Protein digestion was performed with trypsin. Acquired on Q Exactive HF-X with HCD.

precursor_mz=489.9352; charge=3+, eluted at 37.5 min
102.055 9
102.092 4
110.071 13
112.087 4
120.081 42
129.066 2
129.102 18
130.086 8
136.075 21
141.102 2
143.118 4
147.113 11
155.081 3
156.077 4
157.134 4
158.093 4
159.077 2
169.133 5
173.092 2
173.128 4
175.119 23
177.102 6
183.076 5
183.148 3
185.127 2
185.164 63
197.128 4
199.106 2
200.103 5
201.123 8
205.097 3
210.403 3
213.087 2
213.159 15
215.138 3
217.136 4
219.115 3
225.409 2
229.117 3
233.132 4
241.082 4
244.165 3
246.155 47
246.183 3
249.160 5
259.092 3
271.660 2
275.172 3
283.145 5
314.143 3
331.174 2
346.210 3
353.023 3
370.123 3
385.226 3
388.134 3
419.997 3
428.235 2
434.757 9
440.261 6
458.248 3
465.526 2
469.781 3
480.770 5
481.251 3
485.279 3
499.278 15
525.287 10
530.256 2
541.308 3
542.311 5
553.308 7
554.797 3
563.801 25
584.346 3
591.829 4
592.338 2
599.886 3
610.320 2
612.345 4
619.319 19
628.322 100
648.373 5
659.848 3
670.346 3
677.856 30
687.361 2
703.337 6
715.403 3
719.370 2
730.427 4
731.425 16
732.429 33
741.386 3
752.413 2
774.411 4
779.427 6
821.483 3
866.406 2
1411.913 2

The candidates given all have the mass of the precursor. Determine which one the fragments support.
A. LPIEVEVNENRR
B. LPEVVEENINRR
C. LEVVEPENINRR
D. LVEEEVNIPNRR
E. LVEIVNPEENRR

D fits best.

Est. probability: 99%
Peak identities: 102.055 is imm E, 112.087 is imm R-NH3, 158.093 is y1-NH3, 175.119 is y1, 185.164 is a2, 201.123 is int VE-CO, 213.159 is b2, 229.117 is int VE, 241.082 is int EE-H2O, 259.092 is int EE, 271.660 is y4 2+, 370.123 is int EEE-H2O, 385.226 is y6 2+, 388.134 is int EEE, 428.235 is y3-NH3, 434.757 is y7 2+, 499.278 is y8 2+, 525.287 is y4-NH3, 542.311 is y4, 554.797 is y9-H2O 2+, 563.801 is y9 2+, 619.319 is y10-H2O 2+, 628.322 is y10 2+, 677.856 is y11 2+, 752.413 is y6-NH3